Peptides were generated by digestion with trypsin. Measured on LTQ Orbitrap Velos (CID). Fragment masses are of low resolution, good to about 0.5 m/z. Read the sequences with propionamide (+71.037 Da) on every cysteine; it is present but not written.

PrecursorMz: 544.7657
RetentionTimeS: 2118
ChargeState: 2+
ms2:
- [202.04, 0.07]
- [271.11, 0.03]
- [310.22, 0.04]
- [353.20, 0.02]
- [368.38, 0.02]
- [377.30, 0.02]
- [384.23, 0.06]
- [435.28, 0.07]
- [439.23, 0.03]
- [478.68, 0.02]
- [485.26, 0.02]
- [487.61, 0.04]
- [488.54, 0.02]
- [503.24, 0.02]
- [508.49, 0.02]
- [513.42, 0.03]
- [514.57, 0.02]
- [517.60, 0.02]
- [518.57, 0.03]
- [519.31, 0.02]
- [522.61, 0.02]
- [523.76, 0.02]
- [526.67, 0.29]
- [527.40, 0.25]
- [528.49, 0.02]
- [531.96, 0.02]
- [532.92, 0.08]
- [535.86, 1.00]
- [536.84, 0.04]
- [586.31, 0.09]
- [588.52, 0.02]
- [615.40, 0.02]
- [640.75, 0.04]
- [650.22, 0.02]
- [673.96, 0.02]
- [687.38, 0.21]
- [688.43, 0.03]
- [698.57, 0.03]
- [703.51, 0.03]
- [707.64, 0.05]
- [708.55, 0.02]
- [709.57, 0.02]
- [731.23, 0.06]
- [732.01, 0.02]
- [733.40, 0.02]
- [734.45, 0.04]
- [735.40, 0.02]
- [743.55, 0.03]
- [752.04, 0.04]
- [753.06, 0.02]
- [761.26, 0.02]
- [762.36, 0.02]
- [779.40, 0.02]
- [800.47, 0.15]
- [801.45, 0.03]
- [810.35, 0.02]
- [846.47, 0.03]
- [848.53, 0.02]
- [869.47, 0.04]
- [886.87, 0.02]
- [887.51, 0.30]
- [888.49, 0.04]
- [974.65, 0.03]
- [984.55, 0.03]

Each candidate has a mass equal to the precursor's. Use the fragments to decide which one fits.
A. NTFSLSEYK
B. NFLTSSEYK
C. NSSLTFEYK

Choose C, NSSLTFEYK. A count of matched b and y ions gives 7 for A, 7 for B and 12 for C.

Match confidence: 99%
Matched peaks:
  202.04 b2
  271.11 b3-H2O
  310.22 y2
  384.23 b4-H2O
  439.23 y3
  485.26 b5-H2O
  503.24 b5
  535.86 precursor-H2O++
  586.31 y4
  687.38 y5
  688.43 y5 isotope
  779.40 b7
  800.47 y6
  801.45 y6 isotope
  869.47 y7-H2O
  887.51 y7
  888.49 y7 isotope
  974.65 y8